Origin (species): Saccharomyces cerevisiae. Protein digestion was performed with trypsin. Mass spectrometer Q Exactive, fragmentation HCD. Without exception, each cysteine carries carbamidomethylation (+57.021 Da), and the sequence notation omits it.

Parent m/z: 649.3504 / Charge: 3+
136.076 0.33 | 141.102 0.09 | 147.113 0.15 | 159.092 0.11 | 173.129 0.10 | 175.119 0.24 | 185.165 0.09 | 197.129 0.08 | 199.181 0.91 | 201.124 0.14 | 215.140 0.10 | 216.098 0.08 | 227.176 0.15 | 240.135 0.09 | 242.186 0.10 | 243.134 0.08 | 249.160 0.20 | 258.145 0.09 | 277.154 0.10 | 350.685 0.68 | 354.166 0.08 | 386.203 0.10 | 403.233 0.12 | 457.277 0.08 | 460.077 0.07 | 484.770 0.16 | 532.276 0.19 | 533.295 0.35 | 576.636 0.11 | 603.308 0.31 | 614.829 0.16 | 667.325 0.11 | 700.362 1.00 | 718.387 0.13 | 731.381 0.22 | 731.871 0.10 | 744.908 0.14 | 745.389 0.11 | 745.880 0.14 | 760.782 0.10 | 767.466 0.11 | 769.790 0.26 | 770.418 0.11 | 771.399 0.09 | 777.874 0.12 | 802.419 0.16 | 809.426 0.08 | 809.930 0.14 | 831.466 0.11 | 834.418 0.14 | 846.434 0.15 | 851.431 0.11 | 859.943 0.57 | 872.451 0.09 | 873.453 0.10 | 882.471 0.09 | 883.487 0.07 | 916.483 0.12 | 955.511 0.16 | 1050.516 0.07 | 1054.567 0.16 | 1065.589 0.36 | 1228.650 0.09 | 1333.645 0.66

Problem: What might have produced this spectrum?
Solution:
1) LSQEFLYPHLNFPNVK, 0.90

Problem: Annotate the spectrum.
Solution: 136.076 = Y immonium; 147.113 = y1; 173.129 = a2; 201.124 = b2; 457.277 = y4; 484.770 = y8^2+; 533.295 = y9^2+; 614.829 = b10^2+; 700.362 = b6-H2O; 718.387 = b6; 744.908 = y12^2+; 745.389 = b12^2+; 809.426 = y13^2+; 809.930 = y13^2+ 13C; 831.466 = y7; 873.453 = y14^2+; 1065.589 = y9; 1228.650 = b10

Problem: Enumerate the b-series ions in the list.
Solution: b2, b6, b10 and b12.

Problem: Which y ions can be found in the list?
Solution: y1, y4, y7, y8, y9, y12, y13 and y14.

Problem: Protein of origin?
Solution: Transcription regulatory protein SNF12 (SNF12, P53628), residues 108 to 123.

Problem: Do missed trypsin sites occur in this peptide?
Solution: No missed sites.